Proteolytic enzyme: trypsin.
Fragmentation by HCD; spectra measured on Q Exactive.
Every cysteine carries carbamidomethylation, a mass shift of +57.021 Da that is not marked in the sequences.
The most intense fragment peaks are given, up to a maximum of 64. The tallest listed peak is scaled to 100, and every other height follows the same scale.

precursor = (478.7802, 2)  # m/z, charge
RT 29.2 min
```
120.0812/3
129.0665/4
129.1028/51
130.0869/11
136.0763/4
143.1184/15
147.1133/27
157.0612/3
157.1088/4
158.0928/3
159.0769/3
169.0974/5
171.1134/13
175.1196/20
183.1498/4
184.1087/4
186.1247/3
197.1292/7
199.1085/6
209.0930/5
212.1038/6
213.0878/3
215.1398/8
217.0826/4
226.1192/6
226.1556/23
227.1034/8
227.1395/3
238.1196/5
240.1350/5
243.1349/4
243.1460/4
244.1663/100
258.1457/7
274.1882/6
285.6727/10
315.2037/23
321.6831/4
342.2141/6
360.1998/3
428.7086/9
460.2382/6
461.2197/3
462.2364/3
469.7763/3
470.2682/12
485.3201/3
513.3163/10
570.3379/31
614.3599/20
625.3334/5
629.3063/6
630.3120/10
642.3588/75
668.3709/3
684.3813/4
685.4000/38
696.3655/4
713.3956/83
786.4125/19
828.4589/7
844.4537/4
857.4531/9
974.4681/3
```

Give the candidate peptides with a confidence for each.
RLGSVEAPK, firm, 99%

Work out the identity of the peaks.
129.1028  y1-18
130.0869  y1-17
143.1184  internal-LG-28
147.1133  y1
169.0974  internal-AP
171.1134  internal-LG
226.1556  y2-18
227.1395  y2-17
240.1350  internal-LGS-18
244.1663  y2
258.1457  internal-LGS
315.2037  y3
321.6831  b6^2
469.7763  precursor-18^2
470.2682  precursor-17^2
485.3201  a5
513.3163  b5
614.3599  a6
625.3334  b6-17
642.3588  b6
685.4000  a7
696.3655  b7-17
713.3956  b7

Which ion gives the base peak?
m/z 244.1663 corresponds to y2, i.e. the last 2 residues (PK), charge 1+.